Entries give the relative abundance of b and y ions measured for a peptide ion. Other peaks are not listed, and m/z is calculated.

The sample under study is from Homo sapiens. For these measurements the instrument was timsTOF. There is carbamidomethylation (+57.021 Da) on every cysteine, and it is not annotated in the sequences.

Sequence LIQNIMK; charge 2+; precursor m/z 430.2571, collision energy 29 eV
278.153 100 y2
505.280 64 y4
582.361 38 b5
633.339 99 y5
746.423 39 y6

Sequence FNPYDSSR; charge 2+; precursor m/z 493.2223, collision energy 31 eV
349.183 88 y3
464.210 63 y4
627.273 55 y5
724.326 100 y6
838.369 31 y7

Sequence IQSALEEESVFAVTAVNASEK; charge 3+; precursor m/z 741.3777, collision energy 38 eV
242.150 94 b2
329.182 50 b3
400.219 47 b4
410.214 52 y8 2+
434.225 45 y4
459.748 55 y9 2+
513.303 25 b5
548.267 35 y5
642.346 92 b6
647.336 18 y6
718.373 41 y7
771.388 51 b7
819.421 75 y8
855.415 33 y16 2+
900.431 48 b8
918.489 100 y9
987.463 38 b9
989.526 28 y10
1086.531 27 b10
1136.595 45 y11

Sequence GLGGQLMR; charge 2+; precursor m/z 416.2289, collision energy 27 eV
419.243 12 y3
547.302 16 y4
604.324 13 y5
661.345 100 y6
774.429 10 y7

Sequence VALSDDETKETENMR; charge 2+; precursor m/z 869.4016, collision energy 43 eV
420.202 49 y3
650.293 80 y5
730.325 81 b7
779.335 100 y6
907.430 65 y7
1008.478 9 y8
1137.521 37 y9
1252.547 24 y10
1454.606 52 y12

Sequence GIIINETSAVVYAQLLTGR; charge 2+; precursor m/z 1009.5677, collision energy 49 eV
284.197 73 b3
333.188 100 y3
511.324 59 b5
640.366 44 b6
687.415 63 y6
921.515 47 y8
1020.584 56 y9
1119.652 36 y10
1190.689 54 y11
1378.769 42 y13

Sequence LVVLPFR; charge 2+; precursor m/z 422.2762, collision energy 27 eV
213.160 36 b2
322.187 19 y2
419.240 67 y3
532.324 40 y4
631.393 100 y5
730.461 20 y6

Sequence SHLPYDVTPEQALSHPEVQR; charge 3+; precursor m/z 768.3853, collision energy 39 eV
225.098 57 b2
338.182 79 b3
426.720 71 y7 2+
457.224 43 b8 2+
582.810 28 y10 2+
628.341 92 y5
647.331 7 y11 2+
695.857 59 y12 2+
765.400 46 y6
769.878 65 b14 2+
795.915 65 y14 2+
852.432 54 y7
853.429 100 y15 2+
913.441 62 b8
934.961 48 y16 2+
965.516 31 y8
983.487 60 y17 2+
1036.553 48 y9
1040.029 22 y18 2+
1108.558 17 y19 2+
1139.537 59 b10
1164.612 17 y10
1390.707 34 y12
1491.755 9 y13